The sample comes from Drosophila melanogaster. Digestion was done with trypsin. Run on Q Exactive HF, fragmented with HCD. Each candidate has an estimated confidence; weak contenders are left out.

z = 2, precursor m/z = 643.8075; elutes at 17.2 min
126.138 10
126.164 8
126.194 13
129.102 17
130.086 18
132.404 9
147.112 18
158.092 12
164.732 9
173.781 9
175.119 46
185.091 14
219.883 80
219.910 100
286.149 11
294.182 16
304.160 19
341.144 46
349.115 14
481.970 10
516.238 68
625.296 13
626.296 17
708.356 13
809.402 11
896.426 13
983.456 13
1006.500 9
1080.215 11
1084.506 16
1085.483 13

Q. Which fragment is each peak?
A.
  158.092 y1-17
  175.119 y1
  185.091 b2-18
  286.149 y2-18
  304.160 y2
  708.356 y6
  809.402 y7
  896.426 y8
  983.456 b10
  1084.506 y10

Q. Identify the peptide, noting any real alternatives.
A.
1. TTTSSTTTTTER	0.99

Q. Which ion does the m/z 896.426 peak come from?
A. It is y8 at m/z 896.426: the last 8 residues (STTTTTER), charge 1+.

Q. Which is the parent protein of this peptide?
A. Lamin-B receptor (LBR, Q8MLV1), residues 185 to 196.

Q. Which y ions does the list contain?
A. y1, y2, y6, y7, y8 and y10.

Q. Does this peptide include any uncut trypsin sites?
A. No.